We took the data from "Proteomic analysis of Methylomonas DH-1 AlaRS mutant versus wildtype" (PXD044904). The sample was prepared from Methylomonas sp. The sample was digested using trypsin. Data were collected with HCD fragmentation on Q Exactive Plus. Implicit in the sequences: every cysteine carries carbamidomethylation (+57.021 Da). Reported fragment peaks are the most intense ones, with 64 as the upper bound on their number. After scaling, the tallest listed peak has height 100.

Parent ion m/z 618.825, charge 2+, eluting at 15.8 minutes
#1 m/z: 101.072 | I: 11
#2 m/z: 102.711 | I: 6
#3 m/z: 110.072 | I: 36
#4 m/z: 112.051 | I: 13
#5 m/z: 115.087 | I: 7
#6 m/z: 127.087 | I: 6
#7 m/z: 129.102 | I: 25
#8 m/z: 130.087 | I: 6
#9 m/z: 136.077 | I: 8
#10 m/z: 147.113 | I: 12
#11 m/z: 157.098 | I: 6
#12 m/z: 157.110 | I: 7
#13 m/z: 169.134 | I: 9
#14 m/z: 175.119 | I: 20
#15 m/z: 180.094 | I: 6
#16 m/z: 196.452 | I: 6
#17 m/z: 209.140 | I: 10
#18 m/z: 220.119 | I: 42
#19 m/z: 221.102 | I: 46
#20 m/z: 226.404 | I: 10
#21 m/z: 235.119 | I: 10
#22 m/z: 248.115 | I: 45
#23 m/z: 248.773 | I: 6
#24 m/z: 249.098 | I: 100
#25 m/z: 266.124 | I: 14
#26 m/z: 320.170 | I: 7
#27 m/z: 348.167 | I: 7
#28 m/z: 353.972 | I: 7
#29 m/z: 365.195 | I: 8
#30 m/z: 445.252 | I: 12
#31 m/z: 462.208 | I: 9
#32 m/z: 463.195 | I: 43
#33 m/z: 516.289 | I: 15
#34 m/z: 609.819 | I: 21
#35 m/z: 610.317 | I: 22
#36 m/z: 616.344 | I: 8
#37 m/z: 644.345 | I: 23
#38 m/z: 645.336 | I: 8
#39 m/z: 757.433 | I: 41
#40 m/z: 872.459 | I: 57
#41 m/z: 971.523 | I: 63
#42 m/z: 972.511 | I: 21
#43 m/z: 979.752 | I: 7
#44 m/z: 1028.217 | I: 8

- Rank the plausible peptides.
  QHVDIQAAAQR, 99%

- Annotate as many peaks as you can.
  a1 101.072, immonium H 110.072, y1-H2O 157.110, y1 175.119, b2-H2O 248.115, b2-NH3 249.098, b2 266.124, b3-NH3 348.167, b3 365.195, y4 445.252, b4-H2O 462.208, b4-NH3 463.195, y5 516.289, p-H2O^2+ 609.819, p-NH3^2+ 610.317, y6 644.345, y7 757.433, y8 872.459, y9 971.523

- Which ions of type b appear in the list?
  b2 and b3.

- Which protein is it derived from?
  Vitamin B12-dependent ribonucleotide reductase (A1353_15820, A0A177MCM3, Methylomonas methanica), residues 603 to 613 (other genes whose proteins hold it: 5).